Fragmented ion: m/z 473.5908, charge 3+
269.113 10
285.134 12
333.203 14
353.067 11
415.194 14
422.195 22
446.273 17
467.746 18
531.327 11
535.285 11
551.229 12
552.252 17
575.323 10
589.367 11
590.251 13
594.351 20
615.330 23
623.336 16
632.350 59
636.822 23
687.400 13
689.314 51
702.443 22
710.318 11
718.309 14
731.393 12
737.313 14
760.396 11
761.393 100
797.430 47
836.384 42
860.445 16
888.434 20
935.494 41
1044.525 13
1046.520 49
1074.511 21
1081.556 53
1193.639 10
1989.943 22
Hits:
1. [-18.0106]-ELLFHHEWVVK (low)
Fragment ions:
- 415.194: EWV internal
- 422.195: FHH internal
- 467.746: y7++
- 531.327: y4
- 552.252: HEWV internal
- 636.822: b10++
- 797.430: y6
- 888.434: b7
- 1046.520: a8
- 1074.511: b8
- 1081.556: y8

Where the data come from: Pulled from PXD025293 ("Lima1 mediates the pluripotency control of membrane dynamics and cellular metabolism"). The sample is from Mus musculus. The sample: treatment: proximity-dependent biotinylation of Lima1 interactors; extract: anti-biotin antibody enrichment of biotinylated peptides. The enzyme used for digestion was trypsin. Acquisition instrument: timsTOF Pro. Multiply charged fragments may be listed at their singly charged m/z, since the data were charge-deconvoluted.